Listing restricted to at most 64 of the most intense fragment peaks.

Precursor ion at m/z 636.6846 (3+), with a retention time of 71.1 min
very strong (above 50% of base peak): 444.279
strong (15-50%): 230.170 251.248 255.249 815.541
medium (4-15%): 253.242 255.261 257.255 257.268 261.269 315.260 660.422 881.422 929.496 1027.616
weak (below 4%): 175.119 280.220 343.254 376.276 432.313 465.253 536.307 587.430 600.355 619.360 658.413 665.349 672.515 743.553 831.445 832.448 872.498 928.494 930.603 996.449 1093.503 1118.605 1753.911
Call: (+229.16)-K(+229.16)LDPN(+0.98)SEEC(+57.02)K(+229.16), 0.99
Mods: a TMT 6/10/11-plex tag on the N-terminus, a TMT 6/10/11-plex tag on K1, deamidation on N5, carbamidomethylation on C9 and a TMT 6/10/11-plex tag on K10
Formula: C73[13C]12H141N16[15N]3O27S
Bonds covered: 7 of 9
Protein's organism: Cyprinodon variegatus
Order taken from the database: L2-D3, S6-E7
Peak labels: 376.276 is y1; 536.307 is y2; 665.349 is y3; 881.422 is y5; 996.449 is y6; 1093.503 is y7; 587.430 is b1; 815.541 is b3; 1027.616 is b5; 672.515 is a2; 230.170 is whole tag

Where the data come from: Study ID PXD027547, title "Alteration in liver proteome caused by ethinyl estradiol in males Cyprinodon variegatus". Species sampled: Cyprinodon variegatus. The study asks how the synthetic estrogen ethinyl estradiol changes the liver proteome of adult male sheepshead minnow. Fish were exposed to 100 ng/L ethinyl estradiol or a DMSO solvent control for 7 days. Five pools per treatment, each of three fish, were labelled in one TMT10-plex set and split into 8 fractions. Liver proteins extracted in urea/thiourea/CHAPS by sonication, acetone precipitated, trypsin digested, TMT10-plex labelled, pooled, high-pH reversed-phase fractionated into 8 fractions; nanoLC (EASY-nLC) ESI-MS/MS on LTQ Orbitrap Elite. Recorded for this sample: run type: fraction series; material: liver; sex: male; TMT mix: 5 ethinyl estradiol 100 ng/L pools and 5 solvent control (DMSO) pools; time: 7 days exposure. The digesting enzyme was trypsin. MS instrument: LTQ Orbitrap Elite.